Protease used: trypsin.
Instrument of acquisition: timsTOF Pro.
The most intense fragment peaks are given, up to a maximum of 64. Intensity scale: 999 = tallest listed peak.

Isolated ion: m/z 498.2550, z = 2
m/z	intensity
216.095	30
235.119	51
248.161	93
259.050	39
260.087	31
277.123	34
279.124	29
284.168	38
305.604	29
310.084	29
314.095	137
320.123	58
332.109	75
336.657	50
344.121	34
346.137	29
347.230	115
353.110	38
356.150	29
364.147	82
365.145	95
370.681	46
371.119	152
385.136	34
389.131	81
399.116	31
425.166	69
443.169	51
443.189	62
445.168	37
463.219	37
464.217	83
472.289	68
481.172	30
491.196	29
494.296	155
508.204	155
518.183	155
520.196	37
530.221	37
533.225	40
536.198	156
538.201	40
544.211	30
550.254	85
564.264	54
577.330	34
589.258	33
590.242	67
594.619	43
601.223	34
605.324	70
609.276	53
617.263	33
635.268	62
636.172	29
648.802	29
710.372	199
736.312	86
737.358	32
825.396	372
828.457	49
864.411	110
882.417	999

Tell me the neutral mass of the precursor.
994.495 Da, found by subtracting 1.00728 from the m/z and multiplying the difference by 2.

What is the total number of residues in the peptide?
Residue count: 9.

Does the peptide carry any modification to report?
Modifications to report: none.

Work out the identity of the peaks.
mz,ion
248.161,y2 +TK
347.230,y3 +V
494.296,y4 +F
710.372,y6 +SE
825.396,y7 +D
882.417,y8 +G
605.324,y5-H2O
864.411,y8-H2O
260.087,internal GDS
314.095,internal DSE-H2O
332.109,internal DSE
346.137,internal SEF-H2O
364.147,internal SEF
389.131,internal GDSE
463.219,internal SEFV

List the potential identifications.
IGDSEFVTK
Estimated confidence: 99%